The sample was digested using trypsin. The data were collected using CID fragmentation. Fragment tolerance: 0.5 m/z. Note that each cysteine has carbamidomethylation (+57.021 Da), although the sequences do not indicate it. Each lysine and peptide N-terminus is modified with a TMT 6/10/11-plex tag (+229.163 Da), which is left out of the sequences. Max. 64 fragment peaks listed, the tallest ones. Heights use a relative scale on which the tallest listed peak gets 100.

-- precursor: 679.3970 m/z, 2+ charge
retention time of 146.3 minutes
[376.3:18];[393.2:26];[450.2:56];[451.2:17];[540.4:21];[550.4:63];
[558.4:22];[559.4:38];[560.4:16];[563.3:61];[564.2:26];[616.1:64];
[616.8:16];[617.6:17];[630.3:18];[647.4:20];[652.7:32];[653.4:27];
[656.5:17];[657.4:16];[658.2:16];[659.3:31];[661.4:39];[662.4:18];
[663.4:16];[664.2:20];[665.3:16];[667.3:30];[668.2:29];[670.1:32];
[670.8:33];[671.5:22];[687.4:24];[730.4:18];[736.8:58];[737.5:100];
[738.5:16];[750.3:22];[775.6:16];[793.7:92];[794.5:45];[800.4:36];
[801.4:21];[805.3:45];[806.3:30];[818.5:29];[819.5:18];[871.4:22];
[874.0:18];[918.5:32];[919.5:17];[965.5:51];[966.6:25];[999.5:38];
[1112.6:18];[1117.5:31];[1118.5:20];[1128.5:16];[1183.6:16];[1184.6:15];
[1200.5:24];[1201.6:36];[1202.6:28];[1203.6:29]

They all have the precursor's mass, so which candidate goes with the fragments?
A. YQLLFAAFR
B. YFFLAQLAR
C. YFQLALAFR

Answer: B

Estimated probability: 99%
Fragment annotation: b1 = 393.2, b2 = 540.4, y5 = 558.4, a3 = 659.3, parent-H2O++ = 670.8, y6 = 671.5, b3 = 687.4, b4 = 800.4, b4 M+1 = 801.4, y7 = 818.5, y7 M+1 = 819.5, b5 = 871.4, y8 = 965.5, y8 M+1 = 966.6, b6 = 999.5, b7 = 1112.6, b8 = 1183.6